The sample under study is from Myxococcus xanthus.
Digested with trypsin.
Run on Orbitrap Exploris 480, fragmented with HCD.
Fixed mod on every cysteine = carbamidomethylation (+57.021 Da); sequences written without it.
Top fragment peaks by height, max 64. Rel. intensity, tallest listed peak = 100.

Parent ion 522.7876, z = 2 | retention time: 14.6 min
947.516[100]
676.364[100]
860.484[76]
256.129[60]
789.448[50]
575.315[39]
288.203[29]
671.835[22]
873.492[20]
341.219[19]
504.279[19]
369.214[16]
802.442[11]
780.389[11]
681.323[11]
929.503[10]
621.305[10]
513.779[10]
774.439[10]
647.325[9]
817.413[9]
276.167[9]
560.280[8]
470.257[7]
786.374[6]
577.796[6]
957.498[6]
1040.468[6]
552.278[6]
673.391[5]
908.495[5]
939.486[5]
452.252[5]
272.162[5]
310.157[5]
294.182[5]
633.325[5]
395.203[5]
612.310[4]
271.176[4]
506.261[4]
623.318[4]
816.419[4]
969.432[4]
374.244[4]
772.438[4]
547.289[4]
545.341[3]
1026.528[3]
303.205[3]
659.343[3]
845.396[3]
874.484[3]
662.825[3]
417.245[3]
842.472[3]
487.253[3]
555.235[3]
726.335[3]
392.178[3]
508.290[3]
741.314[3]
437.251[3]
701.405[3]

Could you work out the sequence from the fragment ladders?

Precursor at m/z 522.7876 and 2+, hence neutral mass 1043.561 Da.

Reading the y ions from the C-terminus, with water plus a proton (19.018) as the start:
y2 288.203: +269.185 = a gap (could be L/I + R, in either order)
y3 417.245: +129.042 = E
y4 504.279: +87.034 = S
y5 575.315: +71.036 = A
y6 676.364: +101.049 = T
y7 789.448: +113.084 = L/I
y8 860.484: +71.036 = A
y9 947.516: +87.032 = S
Step from the last y ion to MH+: 97.05 = P

b series, reading in from the N-terminus, initial value a proton (1.007):
b ion 256.129: +255.122 = an unresolved gap
b ion 369.214: +113.085 = L/I
b ion 470.257: +101.043 = T

The steps fix PSALTASE(269.185 Da), where a mass stands for residues that they leave open. Read L as L or I.

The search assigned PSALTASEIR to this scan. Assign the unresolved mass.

IR weighs 269.185, for the gap of 269.185.
The whole peptide comes to 1043.561 Da, against 1043.561 measured.

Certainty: confident
Assignments: y9 = 947.516, y6 = 676.364, y8 = 860.484, b3 = 256.129, y7 = 789.448, y5 = 575.315, y2 = 288.203, a4 = 341.219, y4 = 504.279, b4 = 369.214, y9-H2O = 929.503, prec-H2O(2+) = 513.779, b5 = 470.257, b5-H2O = 452.252, internal SAL = 272.162, y2-NH3 = 271.176, y3 = 417.245, y8-H2O = 842.472, y4-NH3 = 487.253
Probable co-eluting peptide: LITSGASHEAVEAVGK [z=3] - y3 = 303.205, y7 = 673.391, y9 = 939.486, y10 = 1026.528